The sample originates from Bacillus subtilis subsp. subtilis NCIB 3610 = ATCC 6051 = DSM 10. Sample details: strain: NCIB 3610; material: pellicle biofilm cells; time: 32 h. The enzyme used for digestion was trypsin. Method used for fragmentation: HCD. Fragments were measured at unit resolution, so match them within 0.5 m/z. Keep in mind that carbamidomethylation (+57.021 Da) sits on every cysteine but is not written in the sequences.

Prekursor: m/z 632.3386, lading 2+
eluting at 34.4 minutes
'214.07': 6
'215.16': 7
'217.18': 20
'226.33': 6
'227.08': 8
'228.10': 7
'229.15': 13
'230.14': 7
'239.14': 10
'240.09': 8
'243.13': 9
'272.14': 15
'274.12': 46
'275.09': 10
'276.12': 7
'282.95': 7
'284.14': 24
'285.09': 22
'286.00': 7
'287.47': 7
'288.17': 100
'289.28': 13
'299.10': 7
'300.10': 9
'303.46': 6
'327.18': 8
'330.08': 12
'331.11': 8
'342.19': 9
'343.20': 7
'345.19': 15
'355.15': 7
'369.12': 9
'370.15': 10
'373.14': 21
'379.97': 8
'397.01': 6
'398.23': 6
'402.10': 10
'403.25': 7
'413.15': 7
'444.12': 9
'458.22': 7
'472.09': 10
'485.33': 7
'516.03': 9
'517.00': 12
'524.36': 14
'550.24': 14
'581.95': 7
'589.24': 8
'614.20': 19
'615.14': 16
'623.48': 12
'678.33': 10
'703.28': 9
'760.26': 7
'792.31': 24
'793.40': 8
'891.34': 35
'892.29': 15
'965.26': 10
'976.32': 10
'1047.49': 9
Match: TDGVVNKFDIR
Assignment confidence: 99%
Also possible: none found
Formula: C55H90N16O18; Theoretical neutral mass: 1262.6619 Da; Protein match: S-ribosylhomocysteine lyase (luxS, O34667); Taxon: Bacillus subtilis; Precursor neutral mass: 1262.663 Da; Cleavage: one end was not made by the enzyme; Residues the ladder does not order: F8-D9, I10-R11
Fragment matches:
288.17 → y2
274.12 → b3
891.34 → y7
792.31 → y6
373.14 → b4
217.18 → b2
345.19 → a4
892.29 → y7 13C
524.36 → y9^2
550.24 → y4
623.48 → precursor-H2O^2
976.32 → b9
678.33 → y5
472.09 → b5
1047.49 → y9
793.40 → y6 13C
355.15 → b4-H2O
581.95 → y10^2